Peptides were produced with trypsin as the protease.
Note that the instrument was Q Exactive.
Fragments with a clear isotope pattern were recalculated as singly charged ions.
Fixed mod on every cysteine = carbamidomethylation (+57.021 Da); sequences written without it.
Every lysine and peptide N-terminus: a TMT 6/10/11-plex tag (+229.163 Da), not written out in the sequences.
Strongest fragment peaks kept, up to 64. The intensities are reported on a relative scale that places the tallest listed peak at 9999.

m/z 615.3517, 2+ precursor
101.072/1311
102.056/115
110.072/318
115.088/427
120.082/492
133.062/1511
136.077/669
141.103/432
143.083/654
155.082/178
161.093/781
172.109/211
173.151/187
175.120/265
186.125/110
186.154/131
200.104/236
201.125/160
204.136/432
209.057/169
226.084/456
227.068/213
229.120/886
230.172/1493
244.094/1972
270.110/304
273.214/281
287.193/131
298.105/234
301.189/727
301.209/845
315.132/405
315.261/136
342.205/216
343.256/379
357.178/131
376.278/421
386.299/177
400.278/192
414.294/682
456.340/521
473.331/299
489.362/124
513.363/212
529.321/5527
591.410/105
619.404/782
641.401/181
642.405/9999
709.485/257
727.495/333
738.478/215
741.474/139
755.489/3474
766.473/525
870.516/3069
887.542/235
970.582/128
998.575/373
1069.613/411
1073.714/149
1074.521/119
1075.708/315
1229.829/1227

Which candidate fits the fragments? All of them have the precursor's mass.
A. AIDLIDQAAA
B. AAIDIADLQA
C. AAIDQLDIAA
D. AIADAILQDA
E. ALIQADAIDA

Option A, AIDLIDQAAA. b and y ions matched in the spectrum: 9 for A, 1 for B, 3 for C, 2 for D and 2 for E.

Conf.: firm, 99%
Peaks accounted for: 161.093: y2, 301.209: b1, 414.294: b2, 529.321: b3, 642.405: b4, 755.489: b5, 870.516: b6, 998.575: b7, 1069.613: b8, 143.083: y2-H2O, 273.214: a1, 386.299: a2, 727.495: a5, 970.582: a7, 172.109: internal QA-CO, 200.104: internal QA, 201.125: internal ID-CO, 229.120: internal ID, 244.094: internal DQ, 315.132: internal DQA, 342.205: internal IDL, 357.178: internal IDQ, 101.072: Imm-Q, 230.172: tag ion